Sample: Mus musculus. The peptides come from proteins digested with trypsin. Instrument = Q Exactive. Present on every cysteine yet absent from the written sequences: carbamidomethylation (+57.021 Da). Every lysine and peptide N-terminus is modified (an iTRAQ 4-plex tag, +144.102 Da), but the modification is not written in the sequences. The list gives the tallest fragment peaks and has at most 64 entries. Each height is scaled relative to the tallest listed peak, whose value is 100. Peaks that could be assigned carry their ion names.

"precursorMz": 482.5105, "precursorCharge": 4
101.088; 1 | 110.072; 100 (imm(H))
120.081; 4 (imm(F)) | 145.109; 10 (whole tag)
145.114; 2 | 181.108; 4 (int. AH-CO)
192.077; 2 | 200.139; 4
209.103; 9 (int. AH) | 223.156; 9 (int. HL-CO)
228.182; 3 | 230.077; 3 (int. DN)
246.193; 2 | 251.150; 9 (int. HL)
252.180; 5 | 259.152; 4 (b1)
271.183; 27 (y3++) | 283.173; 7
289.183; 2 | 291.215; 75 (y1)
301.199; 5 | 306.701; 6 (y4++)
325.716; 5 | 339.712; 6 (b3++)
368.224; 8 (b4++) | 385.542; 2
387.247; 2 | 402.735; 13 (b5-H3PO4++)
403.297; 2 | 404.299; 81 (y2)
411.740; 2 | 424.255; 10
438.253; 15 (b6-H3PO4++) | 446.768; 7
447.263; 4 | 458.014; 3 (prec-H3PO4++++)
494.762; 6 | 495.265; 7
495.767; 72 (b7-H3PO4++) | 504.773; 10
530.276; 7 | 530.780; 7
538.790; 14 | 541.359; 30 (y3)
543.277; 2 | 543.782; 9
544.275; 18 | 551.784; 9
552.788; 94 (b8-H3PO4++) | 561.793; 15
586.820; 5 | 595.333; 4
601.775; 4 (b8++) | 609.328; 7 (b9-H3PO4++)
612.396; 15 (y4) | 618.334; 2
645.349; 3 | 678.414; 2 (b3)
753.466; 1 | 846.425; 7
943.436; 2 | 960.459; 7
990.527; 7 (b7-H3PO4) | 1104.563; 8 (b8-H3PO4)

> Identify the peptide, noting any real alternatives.
* NKFGS[Phospho]ADNIAHLK, probability 99%

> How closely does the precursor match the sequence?
Error +2.0 ppm vs. calculated m/z 482.5095.

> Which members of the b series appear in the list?
b1, b3, b4 and b8.

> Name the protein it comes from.
Transmembrane and coiled-coil domains protein 2 (Tmcc2, Q80W04), residues 431 to 443 (other genes whose proteins hold it: 1).